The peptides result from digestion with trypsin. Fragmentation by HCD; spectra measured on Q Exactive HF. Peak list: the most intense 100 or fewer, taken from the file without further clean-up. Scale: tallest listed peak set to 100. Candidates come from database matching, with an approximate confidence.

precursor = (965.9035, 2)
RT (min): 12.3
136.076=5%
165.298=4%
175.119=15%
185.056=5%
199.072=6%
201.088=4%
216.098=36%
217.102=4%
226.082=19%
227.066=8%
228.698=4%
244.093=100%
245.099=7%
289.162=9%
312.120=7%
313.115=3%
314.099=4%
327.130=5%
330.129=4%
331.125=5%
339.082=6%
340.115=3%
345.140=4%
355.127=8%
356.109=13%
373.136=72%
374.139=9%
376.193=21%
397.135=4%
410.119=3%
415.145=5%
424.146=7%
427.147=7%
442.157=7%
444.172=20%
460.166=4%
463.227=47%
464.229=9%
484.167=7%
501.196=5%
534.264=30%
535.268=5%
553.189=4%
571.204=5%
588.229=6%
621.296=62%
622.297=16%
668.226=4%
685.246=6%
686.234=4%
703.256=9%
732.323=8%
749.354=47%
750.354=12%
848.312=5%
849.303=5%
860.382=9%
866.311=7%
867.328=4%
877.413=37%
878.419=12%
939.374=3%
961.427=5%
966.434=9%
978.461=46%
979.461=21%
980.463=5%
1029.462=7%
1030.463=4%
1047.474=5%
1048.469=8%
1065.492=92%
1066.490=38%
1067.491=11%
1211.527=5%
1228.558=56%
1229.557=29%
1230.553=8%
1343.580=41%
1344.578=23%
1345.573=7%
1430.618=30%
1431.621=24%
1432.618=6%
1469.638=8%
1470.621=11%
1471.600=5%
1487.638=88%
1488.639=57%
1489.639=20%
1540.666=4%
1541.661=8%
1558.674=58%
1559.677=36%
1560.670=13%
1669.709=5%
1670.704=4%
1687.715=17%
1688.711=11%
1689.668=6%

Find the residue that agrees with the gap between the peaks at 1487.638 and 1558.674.
The difference is 71.036, which corresponds to alanine (A), residue mass 71.037.

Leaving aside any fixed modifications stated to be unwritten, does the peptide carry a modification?
No.

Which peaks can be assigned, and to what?
y1: 175.119
y2: 289.162
y3: 376.193
y4: 463.227
y5: 534.264
y6: 621.296
y7: 749.354
y8: 877.413
y9: 978.461
y10: 1065.492
y11: 1228.558
y12: 1343.580
y13: 1430.618
y14: 1487.638
y15: 1558.674
y16: 1687.715
b2: 244.093
b3: 373.136
b4: 444.172
b5: 501.196
b6: 588.229
b7: 703.256
b8: 866.311
y7-NH3: 732.323
y8-NH3: 860.382
y9-NH3: 961.427
y10-H2O: 1047.474
y10-NH3: 1048.469
y11-NH3: 1211.527
y14-H2O: 1469.638
y14-NH3: 1470.621
y15-H2O: 1540.666
y15-NH3: 1541.661
y16-H2O: 1669.709
b2-H2O: 226.082
b2-NH3: 227.066
b3-H2O: 355.127
b3-NH3: 356.109
b4-NH3: 427.147
b5-NH3: 484.167
b6-NH3: 571.204
b7-H2O: 685.246
b7-NH3: 686.234
b8-H2O: 848.312
a2: 216.098
a3: 345.140
internal-EA: 201.088
internal-EEA-H2O: 312.120
internal-EEA: 330.129
internal-AGSD: 331.125
Imm-Y: 136.076
a2 13C: 217.102
b2 13C: 245.099
b3 13C: 374.139
y4 13C: 464.229
y5 13C: 535.268
y6 13C: 622.297
y7 13C: 750.354
y8 13C: 878.419
y9 13C: 979.461
y9 13C2: 980.463
y10 13C: 1066.490
y10 13C2: 1067.491
y11 13C: 1229.557
y11 13C2: 1230.553
y12 13C: 1344.578
y12 13C2: 1345.573
y13 13C: 1431.621
y13 13C2: 1432.618
y14 13C: 1488.639
y14 13C2: 1489.639
y15 13C: 1559.677
y15 13C2: 1560.670
y16-H2O 13C: 1670.704
y16 13C: 1688.711

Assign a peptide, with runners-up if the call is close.
NEEAGSDYSTQQSASSNR, 0.99

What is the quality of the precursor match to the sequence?
Theory gives m/z 965.9041; the error is then -0.6 ppm.

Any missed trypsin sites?
Zero missed sites.

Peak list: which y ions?
y1, y2, y3, y4, y5, y6, y7, y8, y9, y10, y11, y12, y13, y14, y15 and y16.

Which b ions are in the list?
b2, b3, b4, b5, b6, b7 and b8.